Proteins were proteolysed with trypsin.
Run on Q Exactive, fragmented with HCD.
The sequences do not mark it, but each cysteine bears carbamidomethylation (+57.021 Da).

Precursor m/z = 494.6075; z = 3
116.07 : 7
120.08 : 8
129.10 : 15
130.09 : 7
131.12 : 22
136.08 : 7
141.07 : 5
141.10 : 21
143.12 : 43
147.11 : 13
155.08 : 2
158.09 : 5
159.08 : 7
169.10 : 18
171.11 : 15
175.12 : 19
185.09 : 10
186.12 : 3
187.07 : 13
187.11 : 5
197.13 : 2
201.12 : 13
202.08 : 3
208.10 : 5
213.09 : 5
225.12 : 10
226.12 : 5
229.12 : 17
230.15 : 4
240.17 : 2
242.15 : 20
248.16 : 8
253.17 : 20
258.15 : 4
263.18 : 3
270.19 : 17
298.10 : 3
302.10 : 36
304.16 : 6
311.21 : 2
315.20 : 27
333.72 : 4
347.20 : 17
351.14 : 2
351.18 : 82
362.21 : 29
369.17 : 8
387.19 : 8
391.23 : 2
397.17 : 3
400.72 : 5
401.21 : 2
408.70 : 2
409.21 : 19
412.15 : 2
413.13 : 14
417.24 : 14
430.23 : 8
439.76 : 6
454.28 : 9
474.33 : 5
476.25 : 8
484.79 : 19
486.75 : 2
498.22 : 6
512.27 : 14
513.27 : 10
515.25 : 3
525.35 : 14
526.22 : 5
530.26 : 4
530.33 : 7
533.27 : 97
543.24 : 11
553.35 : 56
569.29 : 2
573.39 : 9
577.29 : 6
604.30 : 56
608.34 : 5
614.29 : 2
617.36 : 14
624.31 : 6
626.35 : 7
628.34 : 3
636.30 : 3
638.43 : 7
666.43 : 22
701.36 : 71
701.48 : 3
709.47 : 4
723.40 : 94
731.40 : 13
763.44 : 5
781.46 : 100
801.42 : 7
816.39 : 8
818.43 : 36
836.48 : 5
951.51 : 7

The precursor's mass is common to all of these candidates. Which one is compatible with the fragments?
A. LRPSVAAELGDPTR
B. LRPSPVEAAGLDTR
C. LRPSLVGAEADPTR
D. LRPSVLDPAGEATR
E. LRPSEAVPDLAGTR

Answer: D

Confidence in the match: 99%
Interpreted peaks: 175.12 is y1 | 347.20 is y3 | 476.25 is y4 | 533.27 is y5 | 604.30 is y6 | 701.36 is y7 | 351.18 is y7 2+ | 816.39 is y8 | 408.70 is y8 2+ | 270.19 is b2 | 454.28 is b4 | 553.35 is b5 | 666.43 is b6 | 333.72 is b6 2+ | 781.46 is b7 | 391.23 is b7 2+ | 439.76 is b8 2+ | 158.09 is y1-NH3 | 253.17 is b2-NH3 | 763.44 is b7-H2O | 525.35 is a5 | 638.43 is a6 | 141.10 is internal PA-CO | 159.08 is internal GE-CO | 169.10 is internal PA | 185.09 is internal PS | 187.07 is internal GE | 187.11 is internal SV | 201.12 is internal LD-CO | 213.09 is internal DP | 226.12 is internal PAG | 229.12 is internal LD | 512.27 is internal PSVLD